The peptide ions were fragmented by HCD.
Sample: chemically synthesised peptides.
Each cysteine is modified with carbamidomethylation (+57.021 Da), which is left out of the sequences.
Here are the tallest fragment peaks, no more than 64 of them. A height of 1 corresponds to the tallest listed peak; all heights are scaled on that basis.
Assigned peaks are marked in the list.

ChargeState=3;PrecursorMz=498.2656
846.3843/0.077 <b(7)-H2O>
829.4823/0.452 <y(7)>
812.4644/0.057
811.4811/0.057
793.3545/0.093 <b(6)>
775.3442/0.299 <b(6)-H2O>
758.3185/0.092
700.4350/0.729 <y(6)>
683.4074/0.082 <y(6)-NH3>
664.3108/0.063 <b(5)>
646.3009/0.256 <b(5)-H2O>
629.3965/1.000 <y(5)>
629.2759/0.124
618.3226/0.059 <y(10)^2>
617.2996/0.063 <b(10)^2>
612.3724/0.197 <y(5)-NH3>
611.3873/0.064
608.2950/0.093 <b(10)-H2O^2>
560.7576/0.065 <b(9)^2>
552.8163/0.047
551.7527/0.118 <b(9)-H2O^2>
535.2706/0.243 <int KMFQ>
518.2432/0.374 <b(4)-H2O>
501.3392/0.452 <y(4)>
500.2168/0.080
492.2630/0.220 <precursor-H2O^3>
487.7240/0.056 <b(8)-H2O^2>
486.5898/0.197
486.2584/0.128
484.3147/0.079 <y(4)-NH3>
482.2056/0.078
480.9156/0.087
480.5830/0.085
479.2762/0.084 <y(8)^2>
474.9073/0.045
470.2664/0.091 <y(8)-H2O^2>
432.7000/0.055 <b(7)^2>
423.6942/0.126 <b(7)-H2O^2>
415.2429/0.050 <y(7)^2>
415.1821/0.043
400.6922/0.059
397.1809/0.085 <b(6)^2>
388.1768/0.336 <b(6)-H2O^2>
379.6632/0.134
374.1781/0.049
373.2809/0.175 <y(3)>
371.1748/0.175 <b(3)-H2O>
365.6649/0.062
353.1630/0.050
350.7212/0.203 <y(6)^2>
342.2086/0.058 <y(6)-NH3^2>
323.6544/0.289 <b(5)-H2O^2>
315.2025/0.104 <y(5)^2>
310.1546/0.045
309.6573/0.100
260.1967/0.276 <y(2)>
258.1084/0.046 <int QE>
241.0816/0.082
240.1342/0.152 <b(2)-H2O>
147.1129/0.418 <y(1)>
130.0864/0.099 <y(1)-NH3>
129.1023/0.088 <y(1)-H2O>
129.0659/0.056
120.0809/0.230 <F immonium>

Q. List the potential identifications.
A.
1. EKMFQEAQQLLK (0.99)

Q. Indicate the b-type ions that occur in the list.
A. b5, b6, b7, b9 and b10.

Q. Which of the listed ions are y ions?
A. y1, y2, y3, y4, y5, y6, y7, y8 and y10.

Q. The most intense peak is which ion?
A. At m/z 629.3965 the ion is y(5), which denotes the last 5 residues (QQLLK), charge 1+.

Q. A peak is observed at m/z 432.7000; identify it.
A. What appears at m/z 432.7000 is b(7)^2, namely the first 7 residues (EKMFQEA), charge 2+.